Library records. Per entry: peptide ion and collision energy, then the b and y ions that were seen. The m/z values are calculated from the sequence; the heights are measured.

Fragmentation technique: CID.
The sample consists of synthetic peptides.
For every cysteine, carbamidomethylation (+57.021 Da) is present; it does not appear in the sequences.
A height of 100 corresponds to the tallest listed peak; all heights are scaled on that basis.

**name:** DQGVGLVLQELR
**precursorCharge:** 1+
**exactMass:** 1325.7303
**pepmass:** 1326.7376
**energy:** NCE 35
mz | norm. int. | assignment
--- | --- | ---
400.183 | 2 | b4
417.246 | 2 | y3
457.204 | 1 | b5
545.304 | 3 | y4
570.288 | 2 | b6
658.388 | 5 | y5
669.357 | 5 | b7
757.457 | 3 | y6
782.441 | 4 | b8
870.541 | 4 | y7
910.499 | 8 | b9
927.562 | 9 | y8
1026.631 | 2 | y9
1039.542 | 3 | b10
1083.652 | 8 | y10
1152.626 | 2 | b11
1211.711 | 100 | y11
//

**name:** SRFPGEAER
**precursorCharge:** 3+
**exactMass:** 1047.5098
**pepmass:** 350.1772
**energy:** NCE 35
mz | norm. int. | assignment
--- | --- | ---
152.584 | 1 | y2^2+
175.119 | 16 | y1
188.103 | 15 | y3^2+
196.108 | 1 | b3^2+
244.140 | 12 | b2
244.634 | 12 | b4^2+
252.624 | 8 | y4^2+
273.145 | 41 | b5^2+
281.135 | 1 | y5^2+
304.162 | 32 | y2
329.661 | 16 | y6^2+
337.666 | 100 | b6^2+
373.185 | 30 | b7^2+
375.199 | 82 | y3
391.209 | 27 | b3
403.196 | 14 | y7^2+
481.246 | 1 | y8^2+
488.262 | 3 | b4
504.241 | 23 | y4
545.283 | 16 | b5
561.263 | 10 | y5
658.315 | 1 | y6
674.326 | 6 | b6
745.363 | 1 | b7
//

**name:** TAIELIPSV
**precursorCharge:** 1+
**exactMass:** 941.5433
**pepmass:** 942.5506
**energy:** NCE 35
mz | norm. int. | assignment
--- | --- | ---
286.176 | 1 | b3
302.171 | 2 | y3
415.219 | 10 | b4
415.255 | 10 | y4
528.303 | 52 | b5
528.339 | 52 | y5
641.387 | 100 | b6
657.382 | 1 | y6
738.440 | 2 | b7
770.466 | 1 | y7
825.472 | 3 | b8
841.503 | 1 | y8
//

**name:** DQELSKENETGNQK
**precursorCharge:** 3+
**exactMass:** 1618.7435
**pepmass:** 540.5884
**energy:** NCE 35
mz | norm. int. | assignment
--- | --- | ---
195.111 | 1 | y3^2+
244.093 | 14 | b2
274.145 | 1 | y5^2+
275.171 | 1 | y2
373.135 | 10 | b3
389.214 | 1 | y3
395.688 | 2 | y7^2+
415.698 | 1 | b7^2+
446.236 | 21 | y4
460.209 | 3 | y8^2+
472.720 | 4 | b8^2+
524.257 | 19 | y9^2+
537.241 | 1 | b9^2+
547.283 | 11 | y5
567.773 | 33 | y10^2+
573.251 | 3 | b5
587.765 | 16 | b10^2+
616.276 | 5 | b11^2+
624.315 | 48 | y11^2+
673.297 | 5 | b12^2+
676.326 | 4 | y6
688.836 | 100 | y12^2+
701.346 | 8 | b6
737.326 | 27 | b13^2+
752.866 | 3 | y13^2+
790.369 | 1 | y7
830.389 | 1 | b7
919.412 | 1 | y8
944.432 | 1 | b8
1073.475 | 1 | b9
1134.539 | 1 | y10
1174.522 | 1 | b10
1231.544 | 1 | b11
//

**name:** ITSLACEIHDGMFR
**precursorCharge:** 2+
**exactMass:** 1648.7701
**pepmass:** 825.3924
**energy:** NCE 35
mz | norm. int. | assignment
--- | --- | ---
302.171 | 2 | b3
322.187 | 5 | y2
415.255 | 2 | b4
453.228 | 3 | y3
486.292 | 5 | b5
502.735 | 8 | y8^2+
510.249 | 59 | y4
513.258 | 2 | b9^2+
570.771 | 1 | b10^2+
582.750 | 15 | y9^2+
599.282 | 2 | b11^2+
618.268 | 31 | y10^2+
625.276 | 45 | y5
646.323 | 4 | b6
674.810 | 26 | y11^2+
718.326 | 95 | y12^2+
738.336 | 3 | b13^2+
762.335 | 100 | y6
768.850 | 43 | y13^2+
775.365 | 13 | b7
875.419 | 40 | y7
888.450 | 8 | b8
1004.462 | 32 | y8
1025.508 | 26 | b9
1140.535 | 39 | b10
1164.492 | 79 | y9
1197.557 | 5 | b11
1235.530 | 47 | y10
1328.597 | 7 | b12
1348.614 | 4 | y11
1435.646 | 11 | y12
1475.666 | 6 | b13
1536.693 | 1 | y13
//

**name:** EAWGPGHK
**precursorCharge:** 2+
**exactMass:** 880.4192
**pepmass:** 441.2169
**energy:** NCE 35
mz | norm. int. | assignment
--- | --- | ---
147.113 | 19 | y1
201.087 | 26 | b2
248.137 | 7 | y5^2+
284.172 | 26 | y2
341.177 | 100 | y6^2+
341.193 | 100 | y3
368.164 | 13 | b7^2+
376.696 | 48 | y7^2+
387.166 | 21 | b3
495.267 | 89 | y5
541.241 | 9 | b5
598.262 | 6 | b6
681.347 | 67 | y6
735.321 | 27 | b7
752.384 | 7 | y7
//

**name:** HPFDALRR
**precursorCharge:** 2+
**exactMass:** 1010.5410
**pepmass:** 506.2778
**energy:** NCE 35
mz | norm. int. | assignment
--- | --- | ---
175.119 | 7 | y1
235.119 | 12 | b2
249.111 | 1 | b4^2+
258.174 | 2 | y4^2+
284.629 | 1 | b5^2+
315.688 | 2 | y5^2+
331.220 | 1 | y2
341.171 | 1 | b6^2+
382.187 | 1 | b3
389.222 | 7 | y6^2+
419.222 | 3 | b7^2+
437.748 | 33 | y7^2+
444.304 | 1 | y3
497.214 | 100 | b4
515.341 | 11 | y4
568.251 | 1 | b5
630.368 | 10 | y5
681.336 | 1 | b6
777.437 | 9 | y6
837.437 | 10 | b7
874.489 | 2 | y7
//

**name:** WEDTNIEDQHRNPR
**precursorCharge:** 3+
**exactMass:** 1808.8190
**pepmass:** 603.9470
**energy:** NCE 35
mz | norm. int. | assignment
--- | --- | ---
175.119 | 1 | y1
271.662 | 4 | y4^2+
272.172 | 3 | y2
316.129 | 9 | b2
340.191 | 1 | y5^2+
386.215 | 2 | y3
404.220 | 10 | y6^2+
431.156 | 3 | b3
461.734 | 7 | y7^2+
526.255 | 18 | y8^2+
532.204 | 6 | b4
542.316 | 1 | y4
582.797 | 15 | y9^2+
639.819 | 12 | y10^2+
646.247 | 1 | b5
679.375 | 1 | y5
712.813 | 1 | b11^2+
747.856 | 100 | y12^2+
759.331 | 2 | b6
807.433 | 2 | y6
812.377 | 27 | y13^2+
818.361 | 2 | b13^2+
888.373 | 1 | b7
1003.400 | 1 | b8
1051.503 | 1 | y8
1131.459 | 1 | b9
1268.518 | 1 | b10
1278.630 | 1 | y10
//

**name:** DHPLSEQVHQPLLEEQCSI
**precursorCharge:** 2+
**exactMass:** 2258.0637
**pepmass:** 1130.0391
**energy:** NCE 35
mz | norm. int. | assignment
--- | --- | ---
350.146 | 1 | b3
379.165 | 5 | y3
463.230 | 4 | b4
507.223 | 5 | y4
522.249 | 1 | b9^2+
550.262 | 2 | b5
586.278 | 1 | b10^2+
636.266 | 5 | y5
677.327 | 1 | y11^2+
679.305 | 4 | b6
691.347 | 2 | b12^2+
765.308 | 7 | y6
807.363 | 9 | b7
812.410 | 7 | b14^2+
855.412 | 1 | y14^2+
876.931 | 8 | b15^2+
878.392 | 12 | y7
898.928 | 1 | y15^2+
906.432 | 21 | b8
940.961 | 28 | b16^2+
955.470 | 1 | y16^2+
991.477 | 3 | y8
1003.996 | 100 | y17^2+
1020.976 | 29 | b17^2+
1043.490 | 25 | b9
1064.492 | 29 | b18^2+
1072.526 | 34 | y18^2+
1088.529 | 72 | y9
1171.549 | 72 | b10
1216.588 | 10 | y10
1268.602 | 2 | b11
1353.647 | 22 | y11
1381.686 | 16 | b12
1452.715 | 6 | y12
1494.770 | 22 | b13
1580.774 | 4 | y13
1623.812 | 14 | b14
1709.816 | 3 | y14
1752.855 | 7 | b15
1796.848 | 8 | y15
1880.914 | 2 | b16
1909.932 | 2 | y16
//

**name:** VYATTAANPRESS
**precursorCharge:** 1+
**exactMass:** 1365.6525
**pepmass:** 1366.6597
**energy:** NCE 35
mz | norm. int. | assignment
--- | --- | ---
435.224 | 4 | b4
478.226 | 4 | y4
536.271 | 3 | b5
575.278 | 86 | y5
607.309 | 3 | b6
678.346 | 8 | b7
689.321 | 15 | y6
760.358 | 20 | y7
792.389 | 15 | b8
831.396 | 35 | y8
889.441 | 2 | b9
932.443 | 26 | y9
1033.491 | 21 | y10
1045.542 | 85 | b10
1104.528 | 33 | y11
1174.585 | 79 | b11
1261.617 | 100 | b12
1267.591 | 10 | y12
//

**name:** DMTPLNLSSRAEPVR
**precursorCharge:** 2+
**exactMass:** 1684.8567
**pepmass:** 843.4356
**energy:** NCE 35
mz | norm. int. | assignment
--- | --- | ---
247.075 | 1 | b2
274.187 | 1 | y2
348.122 | 1 | b3
371.240 | 15 | y3
407.730 | 1 | y7^2+
445.175 | 1 | b4
451.246 | 1 | y8^2+
500.283 | 2 | y4
507.788 | 1 | y9^2+
558.259 | 1 | b5
558.279 | 1 | b10^2+
564.810 | 2 | y10^2+
571.320 | 4 | y5
621.352 | 1 | y11^2+
658.319 | 1 | b12^2+
669.878 | 9 | y12^2+
672.302 | 3 | b6
720.402 | 9 | y13^2+
727.421 | 4 | y6
756.380 | 3 | b14^2+
785.922 | 100 | y14^2+
814.453 | 5 | y7
872.418 | 1 | b8
901.485 | 1 | y8
959.450 | 2 | b9
1014.569 | 2 | y9
1115.551 | 3 | b10
1128.612 | 1 | y10
1186.589 | 1 | b11
1241.696 | 1 | y11
1315.631 | 18 | b12
1338.749 | 1 | y12
1412.684 | 1 | b13
1439.797 | 1 | y13
1511.752 | 6 | b14
//

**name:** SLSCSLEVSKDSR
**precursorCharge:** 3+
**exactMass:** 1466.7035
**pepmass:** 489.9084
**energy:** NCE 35
mz | norm. int. | assignment
--- | --- | ---
175.119 | 1 | y1
189.093 | 1 | y3^2+
201.123 | 8 | b2
253.140 | 1 | y4^2+
262.151 | 3 | y2
288.155 | 1 | b3
346.190 | 1 | y6^2+
377.178 | 1 | y3
410.712 | 1 | y7^2+
448.186 | 1 | b4
467.254 | 2 | y8^2+
510.770 | 3 | y9^2+
535.218 | 1 | b5
546.274 | 1 | b10^2+
590.785 | 6 | y10^2+
603.787 | 3 | b11^2+
634.301 | 100 | y11^2+
647.303 | 1 | b12^2+
648.302 | 1 | b6
690.843 | 1 | y12^2+
691.373 | 1 | y6
777.345 | 1 | b7
820.416 | 1 | y7
876.413 | 1 | b8
963.445 | 1 | b9
//

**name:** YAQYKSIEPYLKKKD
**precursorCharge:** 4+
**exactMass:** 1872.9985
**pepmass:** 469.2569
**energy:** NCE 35
mz | norm. int. | assignment
--- | --- | ---
134.045 | 1 | y1
173.448 | 2 | y4^3+
211.143 | 1 | y5^3+
235.108 | 7 | b2
259.668 | 1 | y4^2+
262.140 | 1 | y2
265.497 | 1 | y6^3+
297.848 | 1 | y7^3+
316.211 | 1 | y5^2+
327.666 | 1 | b5^2+
340.862 | 1 | y8^3+
363.166 | 3 | b3
371.182 | 1 | b6^2+
390.235 | 1 | y3
407.568 | 2 | y10^3+
427.724 | 1 | b7^2+
446.269 | 17 | y7^2+
450.266 | 6 | y11^3+
492.245 | 2 | b8^2+
495.598 | 1 | b12^3+
504.620 | 12 | y12^3+
510.790 | 3 | y8^2+
518.330 | 2 | y4
567.332 | 4 | y9^2+
570.986 | 100 | y14^3+
580.994 | 11 | b14^3+
610.848 | 10 | y10^2+
622.303 | 1 | b10^2+
631.414 | 2 | y5
654.325 | 2 | b5
674.895 | 1 | y11^2+
741.357 | 1 | b6
756.427 | 4 | y12^2+
794.477 | 1 | y6
820.456 | 2 | y13^2+
854.441 | 1 | b7
891.530 | 2 | y7
983.483 | 1 | b8
1020.572 | 1 | y8
1080.536 | 1 | b9
1220.688 | 1 | y10
1243.599 | 1 | b10
1356.683 | 1 | b11
//

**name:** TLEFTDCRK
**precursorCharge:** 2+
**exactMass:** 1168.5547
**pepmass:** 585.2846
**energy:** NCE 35
mz | norm. int. | assignment
--- | --- | ---
215.139 | 24 | b2
289.639 | 1 | y4^2+
303.214 | 3 | y2
340.163 | 3 | y5^2+
344.182 | 20 | b3
413.697 | 25 | y6^2+
463.245 | 86 | y3
478.219 | 100 | y7^2+
491.250 | 7 | b4
512.232 | 1 | b8^2+
534.761 | 26 | y8^2+
578.271 | 12 | y4
592.298 | 1 | b5
679.319 | 56 | y5
707.325 | 16 | b6
826.388 | 85 | y6
867.355 | 1 | b7
955.430 | 74 | y7
1023.456 | 7 | b8
1068.514 | 1 | y8
//